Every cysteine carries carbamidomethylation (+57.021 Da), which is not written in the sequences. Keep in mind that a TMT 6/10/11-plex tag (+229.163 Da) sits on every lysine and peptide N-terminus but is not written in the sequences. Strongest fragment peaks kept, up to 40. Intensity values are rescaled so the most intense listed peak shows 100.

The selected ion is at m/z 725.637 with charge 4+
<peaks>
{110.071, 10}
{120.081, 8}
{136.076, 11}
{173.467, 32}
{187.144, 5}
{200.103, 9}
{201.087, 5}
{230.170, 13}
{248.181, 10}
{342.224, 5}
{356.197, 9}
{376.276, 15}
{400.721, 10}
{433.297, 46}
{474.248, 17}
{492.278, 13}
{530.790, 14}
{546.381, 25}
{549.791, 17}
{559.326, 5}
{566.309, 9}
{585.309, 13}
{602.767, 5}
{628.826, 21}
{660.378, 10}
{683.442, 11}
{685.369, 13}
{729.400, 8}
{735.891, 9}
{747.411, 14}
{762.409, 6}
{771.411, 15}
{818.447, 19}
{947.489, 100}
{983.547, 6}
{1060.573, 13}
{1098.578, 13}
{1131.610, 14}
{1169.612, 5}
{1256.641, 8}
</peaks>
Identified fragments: 376.276: y1 | 433.297: y2 | 546.381: y3 | 683.442: y4 | 342.224: y4²⁺ | 983.547: y7 | 492.278: y7²⁺ | 1098.578: y8 | 549.791: y8²⁺ | 1169.612: y9 | 585.309: y9²⁺ | 1256.641: y10 | 628.826: y10²⁺ | 685.369: y11²⁺ | 735.891: y12²⁺ | 771.411: y13²⁺ | 559.326: b3 | 660.378: b4 | 747.411: b5 | 818.447: b6 | 947.489: b7 | 1060.573: b8 | 1131.610: b9 | 762.409: y13-H2O²⁺ | 729.400: b5-H2O | 200.103: AQ internal | 201.087: AE internal | 110.071: immonium H | 230.170: whole tag
Proposed peptides:
* DITTSAEIAQVATISAN(deam)GDQHIGK 99%
Formula: C118[13C]8H209N31[15N]2O44; Theoretical neutral mass: 2898.5340 Da; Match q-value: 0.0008; Taxon: Chaetomium thermophilum; Observed mass: 2898.519 Da; Order not shown by the fragments: D1-T3, Q10-V11, G18-Q20

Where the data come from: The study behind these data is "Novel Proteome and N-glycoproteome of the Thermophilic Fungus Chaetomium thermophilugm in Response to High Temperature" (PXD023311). Organism of origin: Thermochaetoides thermophila. The sample: strain: CGMCC 3.17990; material: mycelium; medium: CCM medium; time: 3 days growth; temperature: 30, 50 and 55 °C mixed in one TMT set; fraction: 3. Proteins were proteolysed with trypsin. Fragment spectra were generated by HCD and measured on Q Exactive Plus.